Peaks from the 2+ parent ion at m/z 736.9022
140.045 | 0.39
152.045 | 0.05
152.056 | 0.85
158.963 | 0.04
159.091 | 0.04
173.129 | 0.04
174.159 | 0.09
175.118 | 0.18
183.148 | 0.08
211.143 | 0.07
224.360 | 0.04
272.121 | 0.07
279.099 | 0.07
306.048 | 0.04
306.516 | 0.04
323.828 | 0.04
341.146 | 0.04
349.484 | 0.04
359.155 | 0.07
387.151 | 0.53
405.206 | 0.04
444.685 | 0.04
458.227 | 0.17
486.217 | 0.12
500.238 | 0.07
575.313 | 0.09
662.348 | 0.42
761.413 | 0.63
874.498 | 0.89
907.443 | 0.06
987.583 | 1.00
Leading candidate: VGDDVILVSVATER, 99%
Mods: none | Chemical formula: C63H109N17O23 | Share of listed intensity explained: 67% | Precursor neutral mass: 1471.790 Da
Marked peaks: y9 at 987.583, y8 at 874.498, y7 at 761.413, b4 at 387.151, y6 at 662.348, y1 at 175.118, a5 at 458.227, b5 at 486.217, y5 at 575.313, a4 at 359.155, b3 at 272.121, y3 at 405.206

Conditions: The specimen is from Caenorhabditis elegans. Recorded for this sample: material: whole worm lysate, RNA bait pulldown; time: gravid adult; medium: NGM plates with E. coli HB101. Enzyme: trypsin. Data were collected on Q Exactive. Processing: isotope clusters collapsed and converted to charge 1; other peaks left as measured.